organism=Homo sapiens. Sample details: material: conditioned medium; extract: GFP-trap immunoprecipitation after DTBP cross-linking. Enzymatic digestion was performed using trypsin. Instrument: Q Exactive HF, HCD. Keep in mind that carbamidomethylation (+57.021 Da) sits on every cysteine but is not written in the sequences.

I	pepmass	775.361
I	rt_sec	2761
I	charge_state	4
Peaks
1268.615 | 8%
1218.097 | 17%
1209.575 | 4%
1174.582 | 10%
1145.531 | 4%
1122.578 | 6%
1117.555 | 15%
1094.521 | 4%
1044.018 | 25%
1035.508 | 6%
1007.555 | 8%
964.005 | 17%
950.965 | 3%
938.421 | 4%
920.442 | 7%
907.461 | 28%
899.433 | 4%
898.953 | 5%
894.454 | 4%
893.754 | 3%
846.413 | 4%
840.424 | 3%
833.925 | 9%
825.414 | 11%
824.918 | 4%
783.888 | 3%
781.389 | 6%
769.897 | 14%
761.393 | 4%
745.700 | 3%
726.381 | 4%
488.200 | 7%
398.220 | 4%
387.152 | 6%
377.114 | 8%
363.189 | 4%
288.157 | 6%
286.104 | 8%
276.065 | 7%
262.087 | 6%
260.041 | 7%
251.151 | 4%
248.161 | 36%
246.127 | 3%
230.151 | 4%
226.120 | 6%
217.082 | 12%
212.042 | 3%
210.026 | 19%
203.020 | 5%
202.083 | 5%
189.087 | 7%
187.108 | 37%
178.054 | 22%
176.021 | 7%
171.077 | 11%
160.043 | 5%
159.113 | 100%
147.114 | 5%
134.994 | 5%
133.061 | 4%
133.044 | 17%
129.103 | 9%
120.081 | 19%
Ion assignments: 147.114 = y1 +K, 248.161 = y2 +T, 363.189 = y3 +D, 781.389 = y6 +FRD, 1007.555 = y8 +LL, 1122.578 = y9 +D, 726.381 = y12^2+ +NSK, 769.897 = y13^2+ +S, 833.925 = y14^2+ +Q, 907.461 = y15^2+ +F, 964.005 = y16^2+ +L, 1044.018 = y17^2+ +C, 1117.555 = y18^2+ +F, 1174.582 = y19^2+ +N, 1218.097 = y20^2+ +S, 1268.615 = y21^2+ +T, 187.108 = b2 +SV, 288.157 = b3 +T, 129.103 = y1-H2O, 230.151 = y2-H2O, 824.918 = y14-H2O^2+, 825.414 = y14-NH3^2+, 898.953 = y15-NH3^2+, 1035.508 = y17-NH3^2+, 1209.575 = y20-NH3^2+, 159.113 = a2, 171.077 = TS-H2O internal, 189.087 = TS internal, 202.083 = SN internal, 217.082 = TD internal, 262.087 = CT internal, 276.065 = DC internal, 377.114 = TDC internal, 120.081 = F immonium, 133.044 = C(cam) immonium
Leading candidate: SVTDCTSNFCLFQSNSKDLLFRDDTK
Confidence: 99%
PTMs: only the fixed ones
Monoisotopic mass: 3097.4121 Da
Share of listed intensity explained: 75%
Bond coverage: 18 of 25
Protein: Serotransferrin (TF, Q29443)
Position in protein: 637-662
Taxon: Bos taurus
Residues the ladder does not order: S1-V2, D4-C5, N15-K17, F21-D23